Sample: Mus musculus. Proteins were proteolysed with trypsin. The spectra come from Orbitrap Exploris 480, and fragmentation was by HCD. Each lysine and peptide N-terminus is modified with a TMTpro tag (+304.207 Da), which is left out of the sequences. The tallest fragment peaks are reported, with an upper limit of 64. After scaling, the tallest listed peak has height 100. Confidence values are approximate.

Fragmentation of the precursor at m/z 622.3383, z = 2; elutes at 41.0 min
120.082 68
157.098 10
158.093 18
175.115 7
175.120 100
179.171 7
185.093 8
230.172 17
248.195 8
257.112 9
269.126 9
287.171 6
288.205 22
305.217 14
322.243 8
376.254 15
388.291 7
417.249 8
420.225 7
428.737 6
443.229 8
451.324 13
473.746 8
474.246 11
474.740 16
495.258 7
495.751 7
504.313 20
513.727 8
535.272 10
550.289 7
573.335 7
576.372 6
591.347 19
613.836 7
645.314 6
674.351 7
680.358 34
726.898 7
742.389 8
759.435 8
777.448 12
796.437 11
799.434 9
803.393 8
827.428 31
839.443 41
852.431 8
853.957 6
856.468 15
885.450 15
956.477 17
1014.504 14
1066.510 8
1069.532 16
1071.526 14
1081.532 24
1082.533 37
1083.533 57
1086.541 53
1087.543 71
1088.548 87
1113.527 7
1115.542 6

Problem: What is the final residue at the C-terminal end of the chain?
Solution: That is arginine (R).

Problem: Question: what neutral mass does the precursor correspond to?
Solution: In daltons, 1242.662, from (m/z − 1.00728) × 2.

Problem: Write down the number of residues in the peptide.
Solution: 8 amino acid residues.

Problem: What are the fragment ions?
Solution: {"175.120": "y1+ +R", "417.249": "y3+ +IE", "852.431": "y7+", "680.358": "b4+", "827.428": "b5+ +F", "158.093": "y1-NH3+", "799.434": "a5+", "120.082": "Imm-F", "305.217": "intact tag"}

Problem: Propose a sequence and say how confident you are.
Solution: SSSNFIER, probability 0.90

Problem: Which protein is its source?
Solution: Zinc finger MYM-type protein 2 (Zmym2, Q9CU65), residues 134 to 141.

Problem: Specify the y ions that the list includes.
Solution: y1, y3 and y7.

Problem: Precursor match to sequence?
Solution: By calculation the m/z is 622.3337, which means an error of +7.3 ppm.